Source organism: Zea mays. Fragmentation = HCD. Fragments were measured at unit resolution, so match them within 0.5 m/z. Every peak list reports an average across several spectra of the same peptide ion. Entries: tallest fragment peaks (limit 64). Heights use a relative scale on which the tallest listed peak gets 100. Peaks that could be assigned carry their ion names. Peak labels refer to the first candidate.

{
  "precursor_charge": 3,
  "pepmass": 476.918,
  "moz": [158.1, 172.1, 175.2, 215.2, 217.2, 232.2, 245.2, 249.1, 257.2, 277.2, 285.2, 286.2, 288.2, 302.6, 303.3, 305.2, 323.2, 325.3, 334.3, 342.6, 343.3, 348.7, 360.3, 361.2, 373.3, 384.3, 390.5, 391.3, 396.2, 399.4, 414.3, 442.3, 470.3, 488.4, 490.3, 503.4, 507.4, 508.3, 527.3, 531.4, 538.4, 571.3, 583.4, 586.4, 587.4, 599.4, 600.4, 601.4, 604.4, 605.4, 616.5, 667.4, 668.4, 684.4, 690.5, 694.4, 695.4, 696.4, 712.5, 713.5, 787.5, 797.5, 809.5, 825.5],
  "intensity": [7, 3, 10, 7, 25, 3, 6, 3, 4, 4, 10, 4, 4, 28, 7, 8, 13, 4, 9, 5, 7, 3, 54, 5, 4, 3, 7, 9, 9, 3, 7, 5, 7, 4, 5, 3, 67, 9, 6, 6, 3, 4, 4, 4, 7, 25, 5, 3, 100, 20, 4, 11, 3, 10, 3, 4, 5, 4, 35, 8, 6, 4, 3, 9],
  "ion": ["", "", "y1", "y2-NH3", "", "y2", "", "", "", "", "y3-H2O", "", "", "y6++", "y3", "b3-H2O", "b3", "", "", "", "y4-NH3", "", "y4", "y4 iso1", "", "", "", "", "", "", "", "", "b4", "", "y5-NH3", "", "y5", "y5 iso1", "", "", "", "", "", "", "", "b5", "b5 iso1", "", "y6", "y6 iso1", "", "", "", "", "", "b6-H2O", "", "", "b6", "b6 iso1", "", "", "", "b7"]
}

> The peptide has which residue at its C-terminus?
Arginine, i.e. R.

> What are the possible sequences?
1. GQHFELLPFGAGR [confident]

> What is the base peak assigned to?
m/z 604.4 = y6; the last 6 residues (PFGAGR), charge 1+.

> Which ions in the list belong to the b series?
b3, b4, b5, b6 and b7.

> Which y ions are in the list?
y1, y2, y3, y4, y5 and y6.